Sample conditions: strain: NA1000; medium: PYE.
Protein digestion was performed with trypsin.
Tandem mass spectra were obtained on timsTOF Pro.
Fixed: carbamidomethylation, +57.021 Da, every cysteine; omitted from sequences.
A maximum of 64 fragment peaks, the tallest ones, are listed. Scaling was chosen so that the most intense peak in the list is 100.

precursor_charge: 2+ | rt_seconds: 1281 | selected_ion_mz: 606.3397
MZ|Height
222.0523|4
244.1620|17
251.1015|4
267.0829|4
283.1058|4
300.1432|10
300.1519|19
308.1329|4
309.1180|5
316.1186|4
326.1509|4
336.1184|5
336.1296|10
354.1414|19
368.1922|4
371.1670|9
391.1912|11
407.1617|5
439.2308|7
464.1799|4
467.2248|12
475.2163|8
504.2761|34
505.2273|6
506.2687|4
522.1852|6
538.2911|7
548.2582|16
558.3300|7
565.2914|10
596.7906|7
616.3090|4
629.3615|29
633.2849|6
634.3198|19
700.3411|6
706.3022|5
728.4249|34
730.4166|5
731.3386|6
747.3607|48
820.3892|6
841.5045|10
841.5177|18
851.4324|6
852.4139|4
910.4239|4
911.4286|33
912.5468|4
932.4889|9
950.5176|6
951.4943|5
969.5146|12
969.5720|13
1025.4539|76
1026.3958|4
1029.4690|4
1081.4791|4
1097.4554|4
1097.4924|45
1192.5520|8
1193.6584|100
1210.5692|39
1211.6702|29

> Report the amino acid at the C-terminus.
K, that is, lysine.

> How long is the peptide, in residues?
The peptide has 12 residues.

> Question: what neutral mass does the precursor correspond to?
1210.665 Da, which is the difference m/z − 1.00728 multiplied by 2.

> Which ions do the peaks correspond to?
y2 at 244.1620; y5 at 558.3300; y6 at 629.3615; y7 at 728.4249; y8 at 841.5177; y9 at 912.5468; y10 at 969.5720; b4 at 371.1670; b3-NH3 at 283.1058; b4-NH3 at 354.1414; b5-NH3 at 467.2248; b9-H2O at 851.4324; b9-NH3 at 852.4139; b10-H2O at 950.5176; b10-NH3 at 951.4943; precursor at 1211.6702

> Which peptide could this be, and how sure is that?
QNGAIVAQSVPK, probability 99%

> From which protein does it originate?
TonB-dependent receptor (CCNA_00210, A0A0H3C4Q2), residues 46 to 57.